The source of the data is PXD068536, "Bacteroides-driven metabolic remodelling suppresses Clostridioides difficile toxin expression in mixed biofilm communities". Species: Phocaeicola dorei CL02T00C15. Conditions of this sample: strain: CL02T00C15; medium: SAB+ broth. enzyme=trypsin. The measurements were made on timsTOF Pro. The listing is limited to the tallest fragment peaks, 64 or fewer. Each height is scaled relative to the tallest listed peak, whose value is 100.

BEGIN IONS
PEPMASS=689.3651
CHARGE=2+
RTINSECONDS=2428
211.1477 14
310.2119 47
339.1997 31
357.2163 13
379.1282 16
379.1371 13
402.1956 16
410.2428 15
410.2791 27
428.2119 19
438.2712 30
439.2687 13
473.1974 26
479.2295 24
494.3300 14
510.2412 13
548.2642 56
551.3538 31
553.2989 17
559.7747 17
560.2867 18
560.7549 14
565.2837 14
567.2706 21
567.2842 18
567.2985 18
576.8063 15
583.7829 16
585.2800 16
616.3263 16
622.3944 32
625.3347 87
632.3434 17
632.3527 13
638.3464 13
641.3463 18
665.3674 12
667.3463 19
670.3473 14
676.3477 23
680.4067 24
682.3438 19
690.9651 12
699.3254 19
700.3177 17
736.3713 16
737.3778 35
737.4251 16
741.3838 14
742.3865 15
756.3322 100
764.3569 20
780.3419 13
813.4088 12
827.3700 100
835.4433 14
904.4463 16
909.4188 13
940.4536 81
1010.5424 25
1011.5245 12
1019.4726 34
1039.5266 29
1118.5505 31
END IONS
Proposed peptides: {"GAPIVIAGGYGMGSK": "99%"}
PTMs: none; Molecular formula: C61H100N16O18S; Mass error: +2.5 ppm; Intensity explained: 43%; Bonds covered: 7 of 14; Precursor neutral mass: 1376.716 Da; Residues the ladder does not order: G1-A2, G8-Y10, G11-K15
What each peak is: internal PIV at 310.2119; b4 at 339.1997; a5 at 410.2791; b5 at 438.2712; y5 at 479.2295; internal PIVIA at 494.3300; b6 at 551.3538; y12++ at 576.8063; y13-H2O++ at 616.3263; b7 at 622.3944; y13++ at 625.3347; y8 at 756.3322; y9 at 827.3700; y10 at 940.4536; y11 at 1039.5266